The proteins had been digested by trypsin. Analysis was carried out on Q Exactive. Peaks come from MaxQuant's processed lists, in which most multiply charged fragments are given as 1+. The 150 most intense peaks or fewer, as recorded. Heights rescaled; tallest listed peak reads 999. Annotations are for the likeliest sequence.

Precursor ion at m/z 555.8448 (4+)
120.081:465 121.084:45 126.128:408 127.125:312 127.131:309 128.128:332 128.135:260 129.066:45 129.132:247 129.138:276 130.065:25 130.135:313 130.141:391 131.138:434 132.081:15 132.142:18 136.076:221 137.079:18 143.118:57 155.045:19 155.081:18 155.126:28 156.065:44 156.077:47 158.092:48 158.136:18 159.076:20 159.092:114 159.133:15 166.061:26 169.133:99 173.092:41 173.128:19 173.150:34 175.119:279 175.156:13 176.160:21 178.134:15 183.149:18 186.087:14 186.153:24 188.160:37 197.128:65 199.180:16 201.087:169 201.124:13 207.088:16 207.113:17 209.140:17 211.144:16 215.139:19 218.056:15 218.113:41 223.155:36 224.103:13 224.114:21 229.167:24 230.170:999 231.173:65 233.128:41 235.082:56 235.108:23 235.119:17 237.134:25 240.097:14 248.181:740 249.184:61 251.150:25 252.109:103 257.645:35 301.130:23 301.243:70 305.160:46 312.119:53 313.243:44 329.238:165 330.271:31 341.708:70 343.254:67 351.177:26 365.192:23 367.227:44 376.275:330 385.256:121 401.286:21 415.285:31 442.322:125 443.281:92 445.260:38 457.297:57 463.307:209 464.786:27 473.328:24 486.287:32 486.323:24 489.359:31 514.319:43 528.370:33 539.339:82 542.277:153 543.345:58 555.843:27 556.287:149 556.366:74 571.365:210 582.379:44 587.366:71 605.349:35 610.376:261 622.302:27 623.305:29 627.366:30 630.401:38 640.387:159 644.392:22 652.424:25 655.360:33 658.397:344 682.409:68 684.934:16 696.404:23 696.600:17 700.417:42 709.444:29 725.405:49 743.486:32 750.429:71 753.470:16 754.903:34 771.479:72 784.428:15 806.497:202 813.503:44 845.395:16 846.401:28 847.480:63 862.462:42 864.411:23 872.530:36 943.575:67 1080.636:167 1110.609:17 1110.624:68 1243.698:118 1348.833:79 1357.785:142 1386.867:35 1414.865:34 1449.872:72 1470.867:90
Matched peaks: {"120.081": "imm. F", "121.084": "imm. F iso1", "126.128": "reporter", "127.125": "reporter", "127.131": "reporter", "128.128": "reporter", "128.135": "reporter", "129.132": "reporter", "129.138": "reporter", "130.135": "reporter", "130.141": "reporter", "131.138": "reporter", "132.142": "reporter iso1", "230.170": "whole tag", "231.173": "whole tag iso1", "301.243": "a1", "329.238": "b1", "376.275": "y1", "442.322": "b2", "463.307": "y2", "543.345": "GQK(tmt) internal", "555.843": "parent++++", "571.365": "b3", "582.379": "y6++", "610.376": "y3", "630.401": "a4", "640.387": "b4-H2O", "644.392": "TGQK(tmt) internal", "658.397": "b4", "709.444": "y4", "743.486": "a5", "753.470": "b5-H2O", "771.479": "b5", "806.497": "y5", "872.530": "b6", "1348.833": "y8", "1386.867": "a9", "1414.865": "b9", "1449.872": "y9"}
Interpretation: (tmt)-VLESLTGQK(tmt)PVFSK(tmt)
ID confidence: 0.99
Competing matches: none
Modified residues: a TMT 6/10/11-plex tag on the N-terminus, a TMT 6/10/11-plex tag on K9 and a TMT 6/10/11-plex tag on K14 | Molecular formula: C94[13C]12H177N20[15N]3O27 | Precursor mass error: +0.1 ppm | Share of listed intensity explained: 56% | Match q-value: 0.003